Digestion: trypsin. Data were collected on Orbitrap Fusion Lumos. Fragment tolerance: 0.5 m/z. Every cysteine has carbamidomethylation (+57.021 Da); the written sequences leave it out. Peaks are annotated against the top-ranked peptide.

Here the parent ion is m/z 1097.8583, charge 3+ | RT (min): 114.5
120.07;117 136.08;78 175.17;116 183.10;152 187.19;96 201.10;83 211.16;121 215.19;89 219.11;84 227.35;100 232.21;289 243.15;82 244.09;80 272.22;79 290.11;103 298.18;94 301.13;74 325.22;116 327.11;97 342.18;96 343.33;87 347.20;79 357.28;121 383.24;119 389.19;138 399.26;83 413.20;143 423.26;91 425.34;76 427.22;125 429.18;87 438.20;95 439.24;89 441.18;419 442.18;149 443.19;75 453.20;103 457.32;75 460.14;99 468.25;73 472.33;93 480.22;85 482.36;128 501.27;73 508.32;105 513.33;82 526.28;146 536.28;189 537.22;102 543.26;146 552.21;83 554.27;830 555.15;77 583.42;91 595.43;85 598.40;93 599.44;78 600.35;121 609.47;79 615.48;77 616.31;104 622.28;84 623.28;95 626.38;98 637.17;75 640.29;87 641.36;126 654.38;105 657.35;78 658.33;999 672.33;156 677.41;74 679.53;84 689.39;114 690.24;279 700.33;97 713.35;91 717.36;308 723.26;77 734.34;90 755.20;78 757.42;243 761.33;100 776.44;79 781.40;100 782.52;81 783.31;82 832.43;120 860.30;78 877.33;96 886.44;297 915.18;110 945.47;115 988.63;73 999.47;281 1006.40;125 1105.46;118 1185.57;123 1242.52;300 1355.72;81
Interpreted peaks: 175.17 y(1), 232.21 y(2), 347.20 y(3), 460.14 y(4), 658.33 y(6), 757.42 y(7), 886.44 y(8), 999.47 y(9), 1185.57 y(11), 1242.52 y(12), 1355.72 y(13), 327.11 b(3), 441.18 b(4), 554.27 b(5), 717.36 b(6), 877.33 b(7), 1006.40 b(8), 1105.46 b(9), 543.26 y(5)-H2O, 640.29 y(6)-H2O, 641.36 y(6)-NH3, 536.28 b(5)-H2O, 700.33 b(6)-NH3, 860.30 b(7)-NH3, 413.20 a(4), 526.28 a(5), 120.07 Imm-F, 136.08 Imm-Y, 442.18 b(4)+i, 555.15 b(5)+i
Leading candidate: (+26.02)-EGNNLYCEVPINFAM(+15.99)AALGGEIEVPTLDGR, probability 85%
Matched intensity: 48%
Bonds covered: 18 of 29
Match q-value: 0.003
Order taken from the database: E1-N3, P10-A17, G20-E21, P25-T26